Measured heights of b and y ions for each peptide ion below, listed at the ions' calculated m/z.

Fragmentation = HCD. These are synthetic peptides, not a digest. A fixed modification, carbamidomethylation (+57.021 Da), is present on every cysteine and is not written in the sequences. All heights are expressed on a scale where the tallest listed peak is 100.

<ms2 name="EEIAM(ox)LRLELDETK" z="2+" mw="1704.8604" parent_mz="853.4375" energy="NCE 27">
<m_z>147.113 248.160 259.092 372.177 377.203 443.214 492.230 605.314 667.853 724.395 734.357 788.916 847.441 859.434 1101.561 1214.645 1329.672 1334.698 1458.714 1559.762</m_z>
<y>40.0 100.0 33.3 13.3 46.7 6.7 20.0 20.0 20.0 40.0 6.7 20.0 13.3 13.3 20.0 20.0 53.3 13.3 46.7 20.0</y>
<ion>"y1" "y2" "b2" "b3" "y3" "b4" "y4" "y5" "y11++" "y12++" "y6" "y13++" "y7" "b7" "b9" "b10" "b11" "y11" "b12" "b13"</ion>
</ms2>

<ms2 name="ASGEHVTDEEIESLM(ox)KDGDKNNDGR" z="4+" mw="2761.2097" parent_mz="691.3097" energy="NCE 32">
<m_z>159.076 175.119 216.098 232.140 345.140 347.167 352.178 399.175 438.202 460.217 461.210 463.696 482.199 489.228 495.715 528.217 532.242 559.763 569.937 575.253 581.268 584.759 633.281 649.281 682.315 687.297 689.823 694.308 703.348 727.990 733.339 761.013 797.342 797.860 806.699 818.375 844.366 854.402 863.373 868.721 875.397 886.904 897.731 918.923 926.385 944.417 983.445 990.424 1030.442 1055.428 1091.482 1094.489 1118.518 1151.511 1168.512 1297.554 1384.586</m_z>
<y>10.0 5.0 3.0 55.0 2.0 5.0 10.0 2.0 26.0 3.0 11.0 8.0 13.0 15.0 4.0 18.0 5.0 19.0 8.0 27.0 25.0 4.0 30.0 2.0 15.0 18.0 16.0 2.0 19.0 6.0 70.0 3.0 22.0 78.0 8.0 2.0 7.0 23.0 4.0 3.0 19.0 4.0 5.0 7.0 36.0 7.0 3.0 17.0 3.0 100.0 5.0 1.0 9.0 2.0 11.0 3.0 3.0</y>
<ion>"b2" "y1" "b3" "y2" "b4" "y3" "y6++" "b8++" "y8++" "y12+++" "y4" "b9++" "b5" "y13+++" "y9++" "b10++" "y14+++" "y10++" "y15+++" "y5" "b6" "b11++" "y11++" "b12++" "b7" "b19+++" "y12++" "y18+++" "y6" "y19+++" "y13++" "y20+++" "b8" "y14++" "y21+++" "y7" "b23+++" "y15++" "b24+++" "y23+++" "y8" "b16++" "y24+++" "y16++" "b9" "b17++" "y17++" "y9" "b19++" "b10" "y19++" "b20++" "y10" "b21++" "b11" "b12" "b13"</ion>
</ms2>

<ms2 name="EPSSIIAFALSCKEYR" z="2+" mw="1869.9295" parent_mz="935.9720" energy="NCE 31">
<m_z>175.119 338.182 401.167 514.251 627.335 679.350 698.372 755.350 842.383 955.467 1026.504 1173.572 1244.609 1357.693</m_z>
<y>8.0 10.0 9.0 26.0 8.0 10.0 7.0 7.0 47.0 41.0 62.0 75.0 100.0 66.0</y>
<ion>"y1" "y2" "b4" "b5" "b6" "y11++" "b7" "y5" "y6" "y7" "y8" "y9" "y10" "y11"</ion>
</ms2>